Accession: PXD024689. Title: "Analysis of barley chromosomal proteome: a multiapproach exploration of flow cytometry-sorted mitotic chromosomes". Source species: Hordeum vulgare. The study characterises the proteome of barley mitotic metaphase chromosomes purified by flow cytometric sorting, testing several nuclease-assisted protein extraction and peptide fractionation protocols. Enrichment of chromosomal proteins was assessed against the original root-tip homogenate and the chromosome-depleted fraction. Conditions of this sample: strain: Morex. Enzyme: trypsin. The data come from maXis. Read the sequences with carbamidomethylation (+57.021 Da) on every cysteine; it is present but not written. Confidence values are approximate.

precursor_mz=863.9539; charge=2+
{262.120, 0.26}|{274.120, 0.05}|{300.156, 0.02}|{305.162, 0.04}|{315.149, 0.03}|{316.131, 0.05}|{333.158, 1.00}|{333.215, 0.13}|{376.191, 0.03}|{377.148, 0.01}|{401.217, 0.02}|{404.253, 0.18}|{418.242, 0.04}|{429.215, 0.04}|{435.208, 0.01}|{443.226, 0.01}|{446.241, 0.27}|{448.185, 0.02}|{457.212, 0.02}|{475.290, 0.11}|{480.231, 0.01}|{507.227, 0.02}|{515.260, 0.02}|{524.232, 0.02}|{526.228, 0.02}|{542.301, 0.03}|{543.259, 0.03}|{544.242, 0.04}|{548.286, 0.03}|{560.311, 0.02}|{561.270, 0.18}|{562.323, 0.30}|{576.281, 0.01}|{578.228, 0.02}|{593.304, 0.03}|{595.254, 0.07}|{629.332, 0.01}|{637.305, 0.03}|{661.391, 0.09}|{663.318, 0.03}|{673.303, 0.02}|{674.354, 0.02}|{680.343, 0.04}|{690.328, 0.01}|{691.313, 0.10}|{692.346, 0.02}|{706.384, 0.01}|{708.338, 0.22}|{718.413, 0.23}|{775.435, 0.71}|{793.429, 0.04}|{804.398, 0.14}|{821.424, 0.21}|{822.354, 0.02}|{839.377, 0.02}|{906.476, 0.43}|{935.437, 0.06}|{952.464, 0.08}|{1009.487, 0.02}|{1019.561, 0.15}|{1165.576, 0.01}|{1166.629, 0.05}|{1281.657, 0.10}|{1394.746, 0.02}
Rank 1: NFAIDFLMGGVSAAVSK
Conf.: 99%
Precursor error: +10.0 ppm; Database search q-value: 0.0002; Taxon: Hordeum vulgare; Observed mass: 1725.893 Da; Order not fixed by the main ion series: N1-F2, V15-K17
Matched peaks:
{262.120, 0.26} <b2>|{274.120, 0.05} <?>|{300.156, 0.02} <internal AID>|{305.162, 0.04} <a3>|{315.149, 0.03} <b3-H2O>|{316.131, 0.05} <b3-NH3>|{333.158, 1.00} <b3>|{333.215, 0.13} <y3>|{376.191, 0.03} <internal IDF>|{377.148, 0.01} <?>|{401.217, 0.02} <?>|{404.253, 0.18} <y4>|{418.242, 0.04} <?>|{429.215, 0.04} <b4-NH3>|{435.208, 0.01} <?>|{443.226, 0.01} <?>|{446.241, 0.27} <b4>|{448.185, 0.02} <?>|{457.212, 0.02} <?>|{475.290, 0.11} <y5>|{480.231, 0.01} <?>|{507.227, 0.02} <internal DFLM>|{515.260, 0.02} <?>|{524.232, 0.02} <?>|{526.228, 0.02} <?>|{542.301, 0.03} <?>|{543.259, 0.03} <b5-H2O>|{544.242, 0.04} <b5-NH3>|{548.286, 0.03} <?>|{560.311, 0.02} <?>|{561.270, 0.18} <b5>|{562.323, 0.30} <y6>|{576.281, 0.01} <?>|{578.228, 0.02} <?>|{593.304, 0.03} <?>|{595.254, 0.07} <?>|{629.332, 0.01} <?>|{637.305, 0.03} <?>|{661.391, 0.09} <y7>|{663.318, 0.03} <?>|{673.303, 0.02} <?>|{674.354, 0.02} <?>|{680.343, 0.04} <a6>|{690.328, 0.01} <b6-H2O>|{691.313, 0.10} <b6-NH3>|{692.346, 0.02} <?>|{706.384, 0.01} <?>|{708.338, 0.22} <b6>|{718.413, 0.23} <y8>|{775.435, 0.71} <y9>|{793.429, 0.04} <a7>|{804.398, 0.14} <b7-NH3>|{821.424, 0.21} <b7>|{822.354, 0.02} <?>|{839.377, 0.02} <?>|{906.476, 0.43} <y10>|{935.437, 0.06} <b8-NH3>|{952.464, 0.08} <b8>|{1009.487, 0.02} <b9>|{1019.561, 0.15} <y11>|{1165.576, 0.01} <b11>|{1166.629, 0.05} <y12>|{1281.657, 0.10} <y13>|{1394.746, 0.02} <y14>